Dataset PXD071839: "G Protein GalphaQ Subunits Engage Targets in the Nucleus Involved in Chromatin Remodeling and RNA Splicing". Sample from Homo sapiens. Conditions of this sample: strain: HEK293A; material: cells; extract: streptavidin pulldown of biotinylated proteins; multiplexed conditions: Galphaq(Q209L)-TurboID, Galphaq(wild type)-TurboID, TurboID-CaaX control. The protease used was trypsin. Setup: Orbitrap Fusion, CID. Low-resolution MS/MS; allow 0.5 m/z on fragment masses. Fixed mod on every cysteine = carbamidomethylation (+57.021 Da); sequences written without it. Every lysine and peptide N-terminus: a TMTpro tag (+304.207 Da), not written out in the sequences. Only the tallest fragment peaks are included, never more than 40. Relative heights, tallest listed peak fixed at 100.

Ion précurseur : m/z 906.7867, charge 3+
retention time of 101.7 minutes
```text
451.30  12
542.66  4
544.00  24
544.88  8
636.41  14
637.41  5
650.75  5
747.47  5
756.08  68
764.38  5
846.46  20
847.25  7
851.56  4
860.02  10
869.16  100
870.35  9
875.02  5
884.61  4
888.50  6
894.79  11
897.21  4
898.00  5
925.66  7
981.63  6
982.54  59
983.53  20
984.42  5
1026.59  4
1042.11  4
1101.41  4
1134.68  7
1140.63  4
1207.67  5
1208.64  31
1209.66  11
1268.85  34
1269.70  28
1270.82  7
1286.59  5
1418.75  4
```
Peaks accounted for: 451.30 y_1, 636.41 y_3, 764.38 y_4, 851.56 y_5, 1140.63 y_8, 650.75 y_9^2, 756.08 y_11^2, 869.16 y_13^2, 1026.59 y_16^2, 982.54 b_7, 1208.64 b_9, 1418.75 b_11, 1042.11 b_17^2, 1134.68 b_19^2, 860.02 y_13-H2O^2, 637.41 y_3 13C, 983.53 b_7 13C, 1209.66 b_9 13C
Putative peptide: SSSTSDIPEPLCSDSSQGQK 0.99
Formula: C99[13C]14H186N26[15N]4O44S; Monoisotopic mass: 2717.3311 Da; Error: +2.6 ppm; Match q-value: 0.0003; Protein match: Ral GTPase-activating protein subunit alpha-2 (RALGAPA2, Q2PPJ7); Organism: Homo sapiens; Neutral mass: 2717.338 Da